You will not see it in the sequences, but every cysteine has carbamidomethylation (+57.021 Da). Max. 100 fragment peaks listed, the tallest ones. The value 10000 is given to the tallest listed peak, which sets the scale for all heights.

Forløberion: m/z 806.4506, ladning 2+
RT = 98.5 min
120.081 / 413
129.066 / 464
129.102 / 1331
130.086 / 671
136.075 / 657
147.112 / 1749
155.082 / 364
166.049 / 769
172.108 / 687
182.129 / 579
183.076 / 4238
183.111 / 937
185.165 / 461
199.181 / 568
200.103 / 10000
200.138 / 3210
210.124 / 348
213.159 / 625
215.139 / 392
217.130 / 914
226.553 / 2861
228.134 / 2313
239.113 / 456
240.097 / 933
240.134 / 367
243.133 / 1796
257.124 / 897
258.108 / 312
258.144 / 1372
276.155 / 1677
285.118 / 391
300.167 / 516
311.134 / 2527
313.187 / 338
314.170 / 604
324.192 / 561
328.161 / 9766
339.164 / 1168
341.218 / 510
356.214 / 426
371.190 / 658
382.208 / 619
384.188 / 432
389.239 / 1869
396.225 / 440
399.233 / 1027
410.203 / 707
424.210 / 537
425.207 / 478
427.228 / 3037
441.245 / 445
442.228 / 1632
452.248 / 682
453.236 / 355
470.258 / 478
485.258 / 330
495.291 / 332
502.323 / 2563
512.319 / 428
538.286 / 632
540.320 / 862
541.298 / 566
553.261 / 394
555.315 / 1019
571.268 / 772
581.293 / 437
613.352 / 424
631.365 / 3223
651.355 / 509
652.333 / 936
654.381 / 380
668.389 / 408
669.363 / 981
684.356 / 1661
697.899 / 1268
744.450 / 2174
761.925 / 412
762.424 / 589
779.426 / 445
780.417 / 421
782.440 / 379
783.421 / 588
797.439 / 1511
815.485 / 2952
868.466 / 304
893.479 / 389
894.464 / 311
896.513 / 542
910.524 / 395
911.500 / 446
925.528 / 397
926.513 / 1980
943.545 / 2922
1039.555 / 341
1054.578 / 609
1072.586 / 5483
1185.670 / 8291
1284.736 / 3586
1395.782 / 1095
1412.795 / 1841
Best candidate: AQQVLEQAIELLEK (99%)
Precursor mass error: -0.8 ppm; Intensity explained: 77%; Cleavages seen: 12 of 13; Neutral mass: 1610.887 Da
Ion assignments: 147.112 (y1); 276.155 (y2); 389.239 (y3); 502.323 (y4); 631.365 (y5); 744.450 (y6); 815.485 (y7); 943.545 (y8); 1072.586 (y9); 1185.670 (y10); 1284.736 (y11); 1412.795 (y12); 200.103 (b2); 328.161 (b3); 427.228 (b4); 129.102 (y1-H2O); 130.086 (y1-NH3); 258.144 (y2-H2O); 613.352 (y5-H2O); 925.528 (y8-H2O); 926.513 (y8-NH3); 1054.578 (y9-H2O); 1395.782 (y12-NH3); 697.899 (y12-H2O²⁺); 761.925 (y13-H2O²⁺); 762.424 (y13-NH3²⁺); 183.076 (b2-NH3); 311.134 (b3-NH3); 410.203 (b4-NH3); 652.333 (b6-NH3); 172.108 (a2); 300.167 (a3); 399.233 (a4); 797.439 (p-H2O²⁺); 185.165 (internal VL-CO); 200.138 (internal QV-CO); 213.159 (internal VL); 215.139 (internal LE-CO); 228.134 (internal QV); 240.097 (internal EQ-H2O); 243.133 (internal LE); 257.124 (internal QQ); 258.108 (internal EQ); 313.187 (internal QAI); 314.170 (internal AIE); 341.218 (internal QVL); 371.190 (internal LEQ); 442.228 (internal LEQA); 470.258 (internal QVLE); 485.258 (internal ELLE)

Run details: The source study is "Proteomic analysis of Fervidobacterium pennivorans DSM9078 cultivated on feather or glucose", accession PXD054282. Organism: Fervidobacterium pennivorans DSM 9078. Recorded for this sample: strain: DSM 9078; genome: CP003260. Digest: trypsin. Instrument = Orbitrap Exploris 480.